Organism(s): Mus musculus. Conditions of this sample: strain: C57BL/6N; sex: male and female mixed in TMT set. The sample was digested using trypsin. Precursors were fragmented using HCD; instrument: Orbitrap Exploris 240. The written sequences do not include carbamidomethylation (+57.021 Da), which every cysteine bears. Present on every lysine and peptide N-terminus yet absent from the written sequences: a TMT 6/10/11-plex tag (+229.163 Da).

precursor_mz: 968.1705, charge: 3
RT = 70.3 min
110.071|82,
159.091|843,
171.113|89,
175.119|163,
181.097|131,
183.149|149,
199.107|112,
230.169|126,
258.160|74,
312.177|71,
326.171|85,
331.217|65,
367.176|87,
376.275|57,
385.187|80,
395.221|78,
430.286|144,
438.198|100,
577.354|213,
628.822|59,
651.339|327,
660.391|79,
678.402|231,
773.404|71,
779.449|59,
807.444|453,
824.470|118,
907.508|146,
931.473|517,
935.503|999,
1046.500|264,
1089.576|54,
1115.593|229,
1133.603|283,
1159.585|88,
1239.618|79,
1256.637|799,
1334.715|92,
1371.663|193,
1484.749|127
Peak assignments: 175.119 y1+; 312.177 y2+; 773.404 y6+; 931.473 y8+; 1046.500 y9+; 1159.585 y10+; 1256.637 y11+; 628.822 y11++; 1371.663 y12+; 1484.749 y13+; 331.217 b1+; 430.286 b2+; 577.354 b3+; 678.402 b4+; 807.444 b5+; 935.503 b6+; 1133.603 b8+; 1239.618 y11-NH3+; 660.391 b4-H2O+; 1115.593 b8-H2O+; 779.449 a5+; 907.508 a6+; 171.113 internal PT-CO; 181.097 internal PT-H2O; 199.107 internal PT; 326.171 internal IDP; 367.176 internal PTW-H2O; 385.187 internal PTW; 110.071 imm H; 159.091 imm W; 230.169 cleaved tag
Assignment: TVFTEQPTWVIDPIDGTTNFVHR
ID confidence: very strong, 99%
Elemental formula: C130[13C]4H201N32[15N]O39
Monoisotopic mass: 2901.4864 Da
Error: +1.1 ppm
Cleavages seen: 16 of 22
Source protein: Inositol-1-monophosphatase (Impa1, Q924B0)
Location: 79-101
Observed mass: 2901.490 Da
Residues whose order the peaks leave open: P7-T8, W9-V10, G16-T17, T18-V21